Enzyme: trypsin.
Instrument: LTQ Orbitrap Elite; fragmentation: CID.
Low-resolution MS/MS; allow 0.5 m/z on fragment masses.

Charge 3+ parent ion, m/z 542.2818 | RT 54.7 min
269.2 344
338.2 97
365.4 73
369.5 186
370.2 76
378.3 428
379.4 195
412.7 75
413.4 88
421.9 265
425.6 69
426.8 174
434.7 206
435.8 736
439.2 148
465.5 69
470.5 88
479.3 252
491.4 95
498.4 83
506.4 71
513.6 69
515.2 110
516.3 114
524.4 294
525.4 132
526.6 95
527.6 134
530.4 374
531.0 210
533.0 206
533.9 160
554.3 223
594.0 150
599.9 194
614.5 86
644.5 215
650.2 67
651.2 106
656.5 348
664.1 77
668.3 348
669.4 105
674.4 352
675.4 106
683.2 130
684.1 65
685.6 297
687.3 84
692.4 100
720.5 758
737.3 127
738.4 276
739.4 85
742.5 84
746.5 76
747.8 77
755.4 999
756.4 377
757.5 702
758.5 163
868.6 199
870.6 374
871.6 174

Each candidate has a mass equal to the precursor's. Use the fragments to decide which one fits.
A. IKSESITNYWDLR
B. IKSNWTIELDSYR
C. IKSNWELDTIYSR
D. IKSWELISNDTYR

It is D, IKSWELISNDTYR.

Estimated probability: 99%
What each peak is: 338.2 -> y2 | 439.2 -> y3 | 554.3 -> y4 | 668.3 -> y5 | 755.4 -> y6 | 378.3 -> y6++ | 868.6 -> y7 | 434.7 -> y7++ | 491.4 -> y8++ | 692.4 -> y11++ | 757.5 -> b6 | 870.6 -> b7 | 435.8 -> b7++ | 479.3 -> b8++ | 594.0 -> b10++ | 738.4 -> y6-NH3 | 470.5 -> b8-H2O++ | 644.5 -> b5 or b11++ | 669.4 -> y5 13C | 739.4 -> y6-NH3 13C | 758.5 -> b6 13C | 871.6 -> b7 13C